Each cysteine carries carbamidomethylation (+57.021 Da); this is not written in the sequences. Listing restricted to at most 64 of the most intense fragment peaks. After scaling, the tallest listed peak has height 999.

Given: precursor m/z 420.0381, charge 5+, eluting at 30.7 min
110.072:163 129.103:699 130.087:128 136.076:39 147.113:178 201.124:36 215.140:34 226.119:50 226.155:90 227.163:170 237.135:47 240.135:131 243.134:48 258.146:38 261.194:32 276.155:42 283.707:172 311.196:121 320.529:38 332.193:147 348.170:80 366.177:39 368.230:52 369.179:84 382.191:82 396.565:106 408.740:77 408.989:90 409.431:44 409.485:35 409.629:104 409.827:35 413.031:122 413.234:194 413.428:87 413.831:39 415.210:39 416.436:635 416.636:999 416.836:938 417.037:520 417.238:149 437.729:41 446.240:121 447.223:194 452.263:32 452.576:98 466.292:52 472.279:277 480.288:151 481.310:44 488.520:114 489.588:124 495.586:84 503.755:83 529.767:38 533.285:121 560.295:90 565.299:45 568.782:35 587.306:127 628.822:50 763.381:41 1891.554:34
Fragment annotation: 147.113: y(1); 332.193: y(3); 447.223: y(4); 763.381: y(7); 382.191: y(7)^2+; 446.240: y(8)^2+; 503.755: y(9)^2+; 560.295: y(10)^2+; 628.822: y(11)^2+; 452.576: y(12)^3+; 495.586: y(13)^3+; 533.285: y(14)^3+; 258.146: b(2); 129.103: y(1)-H2O; 130.087: y(1)-NH3; 437.729: y(8)-NH3^2+; 240.135: b(2)-H2O; 368.230: b(3)-H2O; 481.310: b(4)-H2O; 480.288: b(8)-H2O^2+; 416.436: precursor-H2O^5+; 416.636: precursor-NH3^5+; 215.140: internal-LE-CO; 237.135: internal-VH; 243.134: internal-LE; 348.170: internal-EVH-H2O; 366.177: internal-EVH; 110.072: immonium H; 416.836: precursor-NH3^5+ iso1; 417.037: precursor-NH3^5+ iso2; 417.238: precursor-NH3^5+ iso3
Top hit: EKKILEVHIDKGMKDGQK
Assignment confidence: firm, 99%
Mods: none
Backbone bonds with an ion: 12 of 17
Order not fixed by the main ion series: E1-K2, K3-I4, G12-K14, G16-Q17

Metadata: The sample originates from Homo sapiens. Enzyme used for proteolysis: trypsin. Precursor fragmentation: HCD.